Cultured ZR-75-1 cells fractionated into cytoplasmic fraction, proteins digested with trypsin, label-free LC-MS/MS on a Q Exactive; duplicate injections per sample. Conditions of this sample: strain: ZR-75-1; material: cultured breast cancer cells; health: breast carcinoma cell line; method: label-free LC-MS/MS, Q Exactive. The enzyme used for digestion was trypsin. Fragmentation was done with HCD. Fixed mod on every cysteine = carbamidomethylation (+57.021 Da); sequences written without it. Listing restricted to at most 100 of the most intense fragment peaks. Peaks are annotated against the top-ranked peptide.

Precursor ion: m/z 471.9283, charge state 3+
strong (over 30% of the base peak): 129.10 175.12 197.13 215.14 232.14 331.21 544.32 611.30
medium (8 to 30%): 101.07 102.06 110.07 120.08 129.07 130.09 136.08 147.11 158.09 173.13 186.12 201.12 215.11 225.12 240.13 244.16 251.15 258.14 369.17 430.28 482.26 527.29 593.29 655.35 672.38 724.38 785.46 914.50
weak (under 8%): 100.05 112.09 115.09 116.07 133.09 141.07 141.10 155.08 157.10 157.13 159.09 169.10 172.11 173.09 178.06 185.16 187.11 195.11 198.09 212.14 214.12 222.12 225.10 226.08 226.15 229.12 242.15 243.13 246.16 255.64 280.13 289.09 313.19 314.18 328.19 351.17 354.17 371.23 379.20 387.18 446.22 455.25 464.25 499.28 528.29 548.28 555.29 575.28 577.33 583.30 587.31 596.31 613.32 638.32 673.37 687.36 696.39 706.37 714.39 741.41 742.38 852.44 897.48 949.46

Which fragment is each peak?
mz,ion
175.12,y1 +R
232.14,y2 +G
331.21,y3 +V
430.28,y4 +V
544.32,y5 +N
672.38,y6 +Q
785.46,y7 +L
914.50,y8 +E
243.13,b2 +EL
742.38,b6
158.09,y1-NH3
215.11,y2-NH3
314.18,y3-NH3
527.29,y5-NH3
655.35,y6-NH3
897.48,y8-NH3
577.33,y10-H2O²⁺
225.12,b2-H2O
354.17,b3-H2O
482.26,b4-H2O
611.30,b5-H2O
724.38,b6-H2O
852.44,b7-H2O
583.30,b10-NH3²⁺
102.06,a1
215.14,a2
129.10,int VG-CO
157.10,int VG
186.12,int NV-CO
214.12,int NV
240.13,int EK-H2O
242.15,int LQ
258.14,int EK
313.19,int NVV
369.17,int EKE-H2O
371.23,int LEK
387.18,int EKE
499.28,int KELQ
101.07,imm(Q)
112.09,imm(R-NH3)

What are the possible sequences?
ELEKELQNVVGR (firm, 99%)

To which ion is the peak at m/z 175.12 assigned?
Identity of m/z 175.12: y1 - the last residue (R), charge 1+.

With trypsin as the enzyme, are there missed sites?
Missed cleavage count: 1; located after K4.